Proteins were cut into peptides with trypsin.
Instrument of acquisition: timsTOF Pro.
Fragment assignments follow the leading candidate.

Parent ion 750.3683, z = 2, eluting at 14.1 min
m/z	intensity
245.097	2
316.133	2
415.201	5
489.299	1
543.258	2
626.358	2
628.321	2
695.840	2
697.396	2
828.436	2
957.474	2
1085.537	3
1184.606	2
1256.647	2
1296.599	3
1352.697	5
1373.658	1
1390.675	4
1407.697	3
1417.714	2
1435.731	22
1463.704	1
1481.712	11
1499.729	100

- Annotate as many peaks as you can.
  1499.729 -> p, 1352.697 -> y13, 415.201 -> b4, 1085.537 -> y10, 1296.599 -> b12, 245.097 -> b2, 697.396 -> y7, 1184.606 -> y11, 316.133 -> b3, 543.258 -> b5, 828.436 -> y8, 957.474 -> y9, 626.358 -> y6, 628.321 -> y12(2+), 489.299 -> y5

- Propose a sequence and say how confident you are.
  M[Oxidation]PAVQEMAHTLAGK
Match confidence: very high, 99%

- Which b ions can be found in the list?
  b2, b3, b4, b5 and b12.